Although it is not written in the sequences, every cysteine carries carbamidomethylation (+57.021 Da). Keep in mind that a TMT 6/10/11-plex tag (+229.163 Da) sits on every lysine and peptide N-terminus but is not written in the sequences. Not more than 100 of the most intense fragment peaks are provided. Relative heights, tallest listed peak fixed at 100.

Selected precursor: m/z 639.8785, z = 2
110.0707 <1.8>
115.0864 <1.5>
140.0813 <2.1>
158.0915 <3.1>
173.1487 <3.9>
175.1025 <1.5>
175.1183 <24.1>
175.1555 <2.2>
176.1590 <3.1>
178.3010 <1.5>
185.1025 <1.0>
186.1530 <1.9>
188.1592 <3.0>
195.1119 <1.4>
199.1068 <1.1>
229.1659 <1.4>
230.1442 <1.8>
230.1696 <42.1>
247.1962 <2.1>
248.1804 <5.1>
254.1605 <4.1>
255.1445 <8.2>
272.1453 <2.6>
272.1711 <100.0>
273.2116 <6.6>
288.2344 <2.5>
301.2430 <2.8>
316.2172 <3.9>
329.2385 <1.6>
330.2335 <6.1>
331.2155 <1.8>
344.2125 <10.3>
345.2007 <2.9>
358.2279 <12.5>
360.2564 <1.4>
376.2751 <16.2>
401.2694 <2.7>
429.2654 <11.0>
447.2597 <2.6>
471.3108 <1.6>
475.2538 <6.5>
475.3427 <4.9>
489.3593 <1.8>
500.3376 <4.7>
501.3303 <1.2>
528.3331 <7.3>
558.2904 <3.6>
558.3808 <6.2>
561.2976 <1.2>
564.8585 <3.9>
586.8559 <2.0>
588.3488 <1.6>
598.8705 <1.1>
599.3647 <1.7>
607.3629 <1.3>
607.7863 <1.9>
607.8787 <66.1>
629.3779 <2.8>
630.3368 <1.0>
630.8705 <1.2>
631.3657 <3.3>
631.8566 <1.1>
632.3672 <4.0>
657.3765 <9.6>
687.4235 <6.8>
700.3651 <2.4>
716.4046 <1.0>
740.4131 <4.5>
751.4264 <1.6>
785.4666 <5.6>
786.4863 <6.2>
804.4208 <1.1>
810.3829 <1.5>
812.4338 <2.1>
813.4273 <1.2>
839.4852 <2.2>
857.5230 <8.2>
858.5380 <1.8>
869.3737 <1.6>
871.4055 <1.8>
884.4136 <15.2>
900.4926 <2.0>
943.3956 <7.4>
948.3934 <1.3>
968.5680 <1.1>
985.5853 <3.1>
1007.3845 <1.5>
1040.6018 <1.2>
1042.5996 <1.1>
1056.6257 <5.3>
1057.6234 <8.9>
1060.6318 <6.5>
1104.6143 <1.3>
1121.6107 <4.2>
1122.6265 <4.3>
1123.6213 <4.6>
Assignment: QAVEM(+15.99)VK
Confidence in the match: probable
Modifications: oxidation on M5
Calculated monoisotopic mass: 1277.7419 Da
Mass error: +0.4 ppm
Share of listed intensity explained: 40%
Bonds covered: 6 of 6
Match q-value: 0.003
Precursor neutral mass: 1277.742 Da
Order taken from the database: none
Peaks accounted for: 230.1696 -> cleaved tag, 330.2335 -> a(1), 358.2279 -> b(1), 376.2751 -> y(1), 401.2694 -> a(2), 429.2654 -> b(2), 475.3427 -> y(2), 500.3376 -> a(3), 528.3331 -> b(3), 558.3808 -> y(3)-CH4SO, 607.8787 -> parent-CH4SO^2, 629.3779 -> a(4), 630.8705 -> parent-H2O^2, 631.3657 -> parent-NH3^2, 657.3765 -> b(4), 687.4235 -> y(4)-CH4SO, 740.4131 -> b(5)-CH4SO, 751.4264 -> y(4), 786.4863 -> y(5)-CH4SO, 839.4852 -> b(6)-CH4SO, 857.5230 -> y(6)-CH4SO

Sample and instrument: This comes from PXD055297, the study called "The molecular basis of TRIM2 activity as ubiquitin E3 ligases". The study covers Homo sapiens and Mus musculus. Conditions of this sample: method: TMT isobaric labelling, high pH reversed-phase fractionation, nanoLC-MS/MS DDA; fraction: fraction 11. Protease for the digest: trypsin. The technique used to fragment the peptides was HCD.